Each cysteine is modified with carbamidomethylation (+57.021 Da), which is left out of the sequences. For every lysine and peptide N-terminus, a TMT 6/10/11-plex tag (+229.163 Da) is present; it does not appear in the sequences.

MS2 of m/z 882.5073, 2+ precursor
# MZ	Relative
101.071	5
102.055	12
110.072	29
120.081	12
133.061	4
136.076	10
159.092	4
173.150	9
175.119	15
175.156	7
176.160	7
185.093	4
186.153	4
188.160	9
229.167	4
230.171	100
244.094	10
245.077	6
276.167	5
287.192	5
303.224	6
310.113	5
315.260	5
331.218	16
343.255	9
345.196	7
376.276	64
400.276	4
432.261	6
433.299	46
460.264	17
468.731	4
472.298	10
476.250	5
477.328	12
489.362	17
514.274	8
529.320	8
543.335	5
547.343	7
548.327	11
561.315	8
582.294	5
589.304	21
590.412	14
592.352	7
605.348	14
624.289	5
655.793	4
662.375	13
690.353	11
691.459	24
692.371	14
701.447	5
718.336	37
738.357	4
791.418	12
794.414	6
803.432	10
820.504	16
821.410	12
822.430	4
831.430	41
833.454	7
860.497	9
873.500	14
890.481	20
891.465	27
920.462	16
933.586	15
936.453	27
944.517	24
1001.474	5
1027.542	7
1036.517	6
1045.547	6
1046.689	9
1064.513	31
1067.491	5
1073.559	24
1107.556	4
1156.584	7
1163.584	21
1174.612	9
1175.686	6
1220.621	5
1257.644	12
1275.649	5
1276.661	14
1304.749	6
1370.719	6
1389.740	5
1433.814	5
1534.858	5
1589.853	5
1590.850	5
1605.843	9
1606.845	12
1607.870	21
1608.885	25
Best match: TEEELLETTLK
P(correct): 99%
Calculated monoisotopic mass: 1762.9970 Da
Precursor error: +1.7 ppm
Cleavages seen: 10 of 10
Precursor neutral mass: 1763.000 Da
Order not shown by the fragments: none
Peak annotations:
230.171 tag ion
376.276 y1
831.430 b5
718.336 b4
691.459 y4
1073.559 b7
944.517 b6
589.304 b3
489.362 y2
460.264 b2
820.504 y5
331.218 b1
933.586 y6
590.412 y3
873.500 precursor-H2O 2+
1257.644 b9-H2O
102.055 immonium E
690.353 a4
803.432 a5
1174.612 b8
561.315 a3
1156.584 b8-H2O
1370.719 b10-H2O
1304.749 y9
303.224 a1
432.261 a2
1275.649 b9
1433.814 y10

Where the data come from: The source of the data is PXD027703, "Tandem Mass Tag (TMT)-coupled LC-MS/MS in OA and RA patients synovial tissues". The sample derives from Homo sapiens. Sample details: run type: fraction series; material: synovial tissue; mixed groups: rheumatoid arthritis pools and osteoarthritis pools; extract: high pH reversed-phase peptide fraction. Proteins were digested with trypsin. Mass spectrometer: Q Exactive. Fragmentation method: HCD.